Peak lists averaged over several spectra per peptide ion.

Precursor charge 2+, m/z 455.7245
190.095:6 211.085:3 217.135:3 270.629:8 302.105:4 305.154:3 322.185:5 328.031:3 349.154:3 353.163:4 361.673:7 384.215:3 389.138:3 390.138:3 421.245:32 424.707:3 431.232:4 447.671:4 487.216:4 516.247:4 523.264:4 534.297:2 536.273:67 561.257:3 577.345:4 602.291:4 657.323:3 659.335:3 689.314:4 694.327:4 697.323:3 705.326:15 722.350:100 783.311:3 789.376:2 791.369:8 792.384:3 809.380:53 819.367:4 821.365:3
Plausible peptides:
1) TSWDVFR (99%)
Mods: none | Formula: C42H59N11O12 | Matched intensity: 76% | Backbone bonds with an ion: 5 of 6
Peak labels: [(302.105, "internal WD"), (305.154, "y2-NH3"), (322.185, "y2"), (353.163, "y5-NH3 2+"), (361.673, "y5 2+"), (389.138, "internal SWD"), (421.245, "y3"), (536.273, "y4"), (705.326, "y5-NH3"), (722.350, "y5"), (791.369, "y6-H2O"), (792.384, "y6-H2O isotope"), (809.380, "y6")]

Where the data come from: Sample from Zea mays. Peptides were fragmented with CID.